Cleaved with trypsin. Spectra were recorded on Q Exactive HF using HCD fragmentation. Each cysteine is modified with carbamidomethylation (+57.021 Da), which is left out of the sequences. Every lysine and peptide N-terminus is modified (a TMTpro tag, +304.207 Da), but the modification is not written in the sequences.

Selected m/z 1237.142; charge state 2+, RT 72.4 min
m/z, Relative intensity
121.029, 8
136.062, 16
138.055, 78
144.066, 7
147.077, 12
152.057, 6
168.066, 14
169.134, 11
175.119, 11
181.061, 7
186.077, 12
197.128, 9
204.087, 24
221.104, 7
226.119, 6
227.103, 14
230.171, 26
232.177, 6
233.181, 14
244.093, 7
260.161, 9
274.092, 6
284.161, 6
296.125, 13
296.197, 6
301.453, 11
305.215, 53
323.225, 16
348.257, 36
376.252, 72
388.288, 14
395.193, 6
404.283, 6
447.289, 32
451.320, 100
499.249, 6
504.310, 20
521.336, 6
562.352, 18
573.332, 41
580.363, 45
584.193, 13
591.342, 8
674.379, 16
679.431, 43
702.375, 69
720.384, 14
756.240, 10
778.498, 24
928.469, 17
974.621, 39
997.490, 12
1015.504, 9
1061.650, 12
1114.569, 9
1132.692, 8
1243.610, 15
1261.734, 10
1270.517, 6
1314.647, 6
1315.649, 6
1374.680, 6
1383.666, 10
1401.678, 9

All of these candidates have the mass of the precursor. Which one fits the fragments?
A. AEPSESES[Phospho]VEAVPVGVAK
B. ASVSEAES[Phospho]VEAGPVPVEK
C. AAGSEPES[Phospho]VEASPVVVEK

(C)
Matched b and y ions per candidate: 3 for A, 5 for B and 13 for C.

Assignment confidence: strong, 90%
Also possible: AAGS[Phospho]EPESVEASPVVVEK, very weak, 5%
Fragment assignments, taking the likeliest candidate: 169.134: internal PV-CO; 197.128: internal PV; 227.103: internal EP; 284.161: internal SPV; 296.197: internal PVV; 305.215: tag ion; 348.257: a1; 376.252: b1; 447.289: b2; 451.320: y1; 504.310: b3; 562.352: y2-H2O; 573.332: b4-H2O; 580.363: y2; 591.342: b4; 679.431: y3; 702.375: b5-H2O; 720.384: b5; 778.498: y4; 928.469: b7-H2O; 974.621: y6; 1015.504: b8-H3PO4; 1061.650: y7; 1114.569: b9-H3PO4; 1132.692: y8; 1243.610: b10-H3PO4; 1261.734: y9; 1314.647: b11-H3PO4; 1315.649: b11-H3PO4 iso1; 1401.678: b12-H3PO4